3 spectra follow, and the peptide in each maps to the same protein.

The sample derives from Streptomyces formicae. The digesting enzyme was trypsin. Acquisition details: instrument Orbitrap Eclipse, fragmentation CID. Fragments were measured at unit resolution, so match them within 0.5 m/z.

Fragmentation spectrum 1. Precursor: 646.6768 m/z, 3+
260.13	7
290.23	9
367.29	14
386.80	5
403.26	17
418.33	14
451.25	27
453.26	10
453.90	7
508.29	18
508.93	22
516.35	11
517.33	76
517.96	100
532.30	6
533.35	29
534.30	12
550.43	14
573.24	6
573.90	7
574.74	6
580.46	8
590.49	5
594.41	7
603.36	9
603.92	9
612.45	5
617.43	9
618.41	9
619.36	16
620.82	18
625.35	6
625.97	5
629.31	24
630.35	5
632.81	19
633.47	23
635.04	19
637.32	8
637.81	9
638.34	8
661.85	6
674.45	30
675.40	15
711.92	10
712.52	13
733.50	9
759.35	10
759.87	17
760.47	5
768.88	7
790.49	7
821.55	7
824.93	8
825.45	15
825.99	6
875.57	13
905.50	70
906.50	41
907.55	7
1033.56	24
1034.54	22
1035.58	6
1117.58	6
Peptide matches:
* [TMTpro]-LDLSGDPDFGTLLDR - 0.99
Marked peaks: y2 290.23, y3 403.26, b1 418.33, y9-H2O(2+) 508.29, y4 516.35, y9(2+) 517.33, b2 533.35, b2 13C 534.30, b8-H2O(2+) 550.43, y11-H2O(2+) 594.41, y11(2+) 603.36, y5 617.43, b9(2+) 632.81, y12-H2O(2+) 637.81, y6 674.45, y6 13C 675.40, b11(2+) 711.92, b4 733.50, b5 790.49, y7 821.55, b13(2+) 824.93, b6 905.50, b6 13C 906.50, y9 1033.56, b8 1117.58

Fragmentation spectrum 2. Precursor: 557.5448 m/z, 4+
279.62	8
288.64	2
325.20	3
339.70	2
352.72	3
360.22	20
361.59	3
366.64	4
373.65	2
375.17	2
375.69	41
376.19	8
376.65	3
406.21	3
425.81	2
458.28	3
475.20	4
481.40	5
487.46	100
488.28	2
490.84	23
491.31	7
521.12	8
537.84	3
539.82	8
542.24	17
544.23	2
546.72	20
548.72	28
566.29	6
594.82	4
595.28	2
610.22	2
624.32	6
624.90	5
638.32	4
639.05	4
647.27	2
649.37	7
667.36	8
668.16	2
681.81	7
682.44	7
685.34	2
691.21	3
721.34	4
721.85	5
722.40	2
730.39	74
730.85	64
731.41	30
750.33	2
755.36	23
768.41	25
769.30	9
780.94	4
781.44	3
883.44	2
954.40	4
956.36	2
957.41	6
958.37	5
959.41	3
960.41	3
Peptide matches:
* [TMTpro]-TC[Carbamidomethyl]TTPSSAHPAPTRPSVR - 0.99
Marked peaks: b1 406.21, y4 458.28, y14(3+) 487.46, y9(2+) 490.84, b2 566.29, y11(2+) 594.82, b9(2+) 624.32, y12(2+) 638.32, b3-H2O 649.37, b3 667.36, b3 13C 668.16, y14(2+) 730.39, b4 768.41, b4 13C 769.30, y15(2+) 780.94, y8 883.44

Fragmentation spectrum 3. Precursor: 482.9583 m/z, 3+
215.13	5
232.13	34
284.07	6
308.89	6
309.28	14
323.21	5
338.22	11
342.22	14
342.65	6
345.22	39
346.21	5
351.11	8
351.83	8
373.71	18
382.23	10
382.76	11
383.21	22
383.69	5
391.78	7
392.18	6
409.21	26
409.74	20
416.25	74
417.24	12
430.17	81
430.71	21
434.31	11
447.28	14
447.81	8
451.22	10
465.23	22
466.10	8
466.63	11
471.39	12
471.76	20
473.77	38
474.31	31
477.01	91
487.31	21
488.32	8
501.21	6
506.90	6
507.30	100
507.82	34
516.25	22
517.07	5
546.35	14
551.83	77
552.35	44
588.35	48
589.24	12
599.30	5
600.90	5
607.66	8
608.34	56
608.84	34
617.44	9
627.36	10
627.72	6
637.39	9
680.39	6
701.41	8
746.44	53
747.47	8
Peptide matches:
* [TMTpro]-AVAAELTAALGR - 0.99
Marked peaks: y2-NH3 215.13, y2 232.13, y3 345.22, y4 416.25, y4 13C 417.24, b6(2+) 430.17, a2 447.28, y9(2+) 451.22, b7-H2O(2+) 471.76, p-H2O(3+) 477.01, y5 487.31, y5 13C 488.32, b8-H2O(2+) 507.30, b8(2+) 516.25, b3 546.35, b9(2+) 551.83, y6 588.35, y6 13C 589.24, b10(2+) 608.34, b4 617.44, y7 701.41, b5 746.44, b5 13C 747.47

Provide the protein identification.
Carrier domain-containing protein (KY5_2298c, A0A291Q723).